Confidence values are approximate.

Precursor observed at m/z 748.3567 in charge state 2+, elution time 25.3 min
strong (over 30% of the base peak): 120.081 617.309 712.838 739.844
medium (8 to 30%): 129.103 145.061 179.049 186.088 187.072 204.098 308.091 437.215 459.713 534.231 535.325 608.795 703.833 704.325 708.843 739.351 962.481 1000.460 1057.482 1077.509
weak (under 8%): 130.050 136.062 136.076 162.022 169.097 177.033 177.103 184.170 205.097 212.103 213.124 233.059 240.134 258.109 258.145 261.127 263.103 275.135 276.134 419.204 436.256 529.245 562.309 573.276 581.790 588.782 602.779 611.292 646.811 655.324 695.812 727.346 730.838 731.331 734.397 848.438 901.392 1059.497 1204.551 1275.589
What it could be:
  FDRDNNRVGFANA [secure, 99%]
Formula: C63H94N22O21
Theoretical neutral mass: 1494.6964 Da
Error: +1.6 ppm
Intensity explained: 60%
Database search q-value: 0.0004
Neutral mass: 1494.699 Da
What each peak is:
204.10	y2 +NA
275.14	y3 +A
734.40	y7
848.44	y8 +N
962.48	y9 +N
1077.51	y10 +D
617.31	y11²⁺ +R
263.10	b2 +FD
419.20	b3 +R
534.23	b4 +D
459.71	b7²⁺ +NNR
611.29	b10²⁺ +VGF
646.81	b11²⁺ +A
703.83	b12²⁺ +N
186.09	y2-H2O
187.07	y2-NH3
258.11	y3-NH3
1059.50	y10-H2O
608.80	y11-NH3²⁺
901.39	b7-NH3
1000.46	b8-NH3
1057.48	b9-NH3
529.25	b9-NH3²⁺
1204.55	b10-NH3
602.78	b10-NH3²⁺
1275.59	b11-NH3
739.35	prec-H2O²⁺
739.84	prec-NH3²⁺
177.10	int GF-CO
205.10	int GF
276.13	int GFA
120.08	imm F

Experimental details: The sample under study is from Mus musculus. No digest: the peptides were measured without adding a protease. Frag. method: HCD.